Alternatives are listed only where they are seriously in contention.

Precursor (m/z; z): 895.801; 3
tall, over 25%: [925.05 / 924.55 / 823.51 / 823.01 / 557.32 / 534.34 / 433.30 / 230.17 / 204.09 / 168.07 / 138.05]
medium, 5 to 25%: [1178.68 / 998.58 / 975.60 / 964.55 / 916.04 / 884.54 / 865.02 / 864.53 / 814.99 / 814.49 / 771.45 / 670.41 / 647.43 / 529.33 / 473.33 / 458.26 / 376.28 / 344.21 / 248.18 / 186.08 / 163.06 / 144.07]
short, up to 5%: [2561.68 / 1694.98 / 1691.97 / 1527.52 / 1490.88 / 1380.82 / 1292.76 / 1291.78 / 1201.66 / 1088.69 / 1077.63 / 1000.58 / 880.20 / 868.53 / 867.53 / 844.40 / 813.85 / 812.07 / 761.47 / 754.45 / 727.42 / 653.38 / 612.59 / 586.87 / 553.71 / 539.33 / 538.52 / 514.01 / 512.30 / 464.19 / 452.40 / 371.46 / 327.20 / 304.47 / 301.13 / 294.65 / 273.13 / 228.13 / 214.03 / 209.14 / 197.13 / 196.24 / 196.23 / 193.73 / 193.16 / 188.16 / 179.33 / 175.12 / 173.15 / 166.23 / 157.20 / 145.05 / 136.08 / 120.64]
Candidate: (tmt)-NNVITLNITGK(tmt) plus an N-glycan near 1038 Da; its composition is open, taking the precursor as the M+2 isotope peak
Assignment confidence: very likely
Neutral mass: 2684.381 Da
Peak identities:
| m/z | ion |
|---|---|
| 376.28 | y1 |
| 433.30 | y2 |
| 534.34 | y3 |
| 647.43 | y4 |
| 761.47 | y5 |
| 975.60 | y7 |
| 1088.69 | y8 |
| 344.21 | b1 |
| 458.26 | b2 |
| 557.32 | b3 |
| 670.41 | b4 |
| 771.45 | b5 |
| 884.54 | b6 |
| 998.58 | b7 |
| 653.38 | b4-17 |
| 529.33 | a3 |
| 138.05 | oxonium HexNAc fragment |
| 144.07 | oxonium HexNAc fragment |
| 168.07 | oxonium HexNAc-2H2O |
| 186.08 | oxonium HexNAc-H2O |
| 204.09 | oxonium HexNAc |
| 823.01 | Y0^2+ |
| 924.55 | Y1^2+ |
| 228.13 | internal LN |
| 230.17 | cleaved tag |
| 823.51 | Y0^2+ M+1 |
| 925.05 | Y1^2+ M+1 |

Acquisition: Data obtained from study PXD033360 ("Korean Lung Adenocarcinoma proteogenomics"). The sample comes from Homo sapiens. Sample details: material: lung tissue; clinical group: never-smoker lung adenocarcinoma without EGFR or ALK alteration; extract: tryptic peptides, high-pH reversed-phase fraction, global proteome; fraction: 12. Digestion protease: trypsin. The instrument in this experiment was Q Exactive; ions were fragmented by HCD.